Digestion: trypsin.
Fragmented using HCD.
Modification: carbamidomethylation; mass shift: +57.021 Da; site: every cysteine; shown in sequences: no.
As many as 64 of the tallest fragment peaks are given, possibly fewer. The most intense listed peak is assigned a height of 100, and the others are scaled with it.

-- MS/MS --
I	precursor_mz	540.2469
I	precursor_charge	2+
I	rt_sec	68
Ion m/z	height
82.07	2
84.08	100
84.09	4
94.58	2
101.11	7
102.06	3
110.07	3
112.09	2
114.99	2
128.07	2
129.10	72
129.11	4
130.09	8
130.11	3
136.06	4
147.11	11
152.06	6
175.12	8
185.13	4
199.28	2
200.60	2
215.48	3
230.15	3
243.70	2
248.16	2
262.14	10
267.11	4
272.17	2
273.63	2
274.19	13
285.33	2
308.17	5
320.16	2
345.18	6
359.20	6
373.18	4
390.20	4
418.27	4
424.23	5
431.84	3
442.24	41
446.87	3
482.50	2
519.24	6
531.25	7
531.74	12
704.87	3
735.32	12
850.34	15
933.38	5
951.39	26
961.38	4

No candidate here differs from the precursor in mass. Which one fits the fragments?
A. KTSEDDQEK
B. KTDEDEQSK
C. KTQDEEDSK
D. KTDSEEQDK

The answer is D. b and y ions matched: 6 for A, 7 for B, 5 for C and 10 for D.

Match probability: 0.99
Assigned peaks:
ion	m/z
immonium K-NH3	84.08
a1	101.11
immonium E	102.06
y1-H2O	129.10
y1-NH3	130.09
y1-H2O isotope	130.11
y1	147.11
b2	230.15
y2	262.14
b3	345.18
y3-NH3	373.18
y3	390.20
y4	519.24
precursor-H2O²⁺	531.25
precursor-NH3²⁺	531.74
y6	735.32
y7	850.34
b8	933.38
y8	951.39